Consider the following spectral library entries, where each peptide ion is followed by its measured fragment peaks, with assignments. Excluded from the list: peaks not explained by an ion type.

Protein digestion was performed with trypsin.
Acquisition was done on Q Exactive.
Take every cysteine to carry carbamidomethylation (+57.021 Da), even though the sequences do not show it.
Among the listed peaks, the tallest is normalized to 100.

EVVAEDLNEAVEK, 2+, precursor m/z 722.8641
102.056/10.3 "a1"
129.103/9.3 "y1-H2O"
130.086/5.2 "y1-NH3"
143.118/12.1 "int. VA-CO"
147.113/10.7 "y1"
171.113/16.7 "int. VA"
171.150/2.1 "int. VV-CO"
173.092/9.4 "int. AE-CO"
199.145/1.3 "int. VV"
201.087/11.8 "int. AE"
201.124/100.0 "a2"
211.108/13.3 "b2-H2O"
227.067/1.5 "int. ED-H2O"
228.135/2.6 "int. LN"
229.119/59.4 "b2"
244.093/11.4 "int. NE"
245.076/3.5 "int. ED"
258.145/15.6 "y2-H2O"
276.156/10.4 "y2"
297.122/1.2 "int. NEA-H2O"
298.103/2.6 "int. AED-H2O"
300.157/4.6 "int. VAE"
310.177/22.4 "b3-H2O"
315.130/14.5 "int. NEA"
316.112/11.8 "int. AED"
328.187/10.6 "b3"
340.149/2.3 "int. EDL-H2O"
343.161/2.4 "int. DLN"
357.176/2.1 "int. LNE"
358.161/1.2 "int. EDL"
375.223/13.1 "y3"
381.214/2.6 "b4-H2O"
414.197/3.7 "int. NEAV"
415.184/3.2 "int. VAED"
428.215/3.1 "int. LNEA"
429.199/3.8 "int. AEDL"
446.262/17.8 "y4"
472.203/5.1 "int. EDLN"
557.297/1.5 "y5-H2O"
575.303/9.8 "y5"
625.283/2.3 "b6-H2O"
689.349/11.7 "y6"
802.431/10.7 "y7"
900.426/1.5 "y8-NH3"
917.460/18.3 "y8"
1046.506/17.5 "y9"
1117.538/26.3 "y10"
1216.604/9.2 "y11"
Certainty: 99%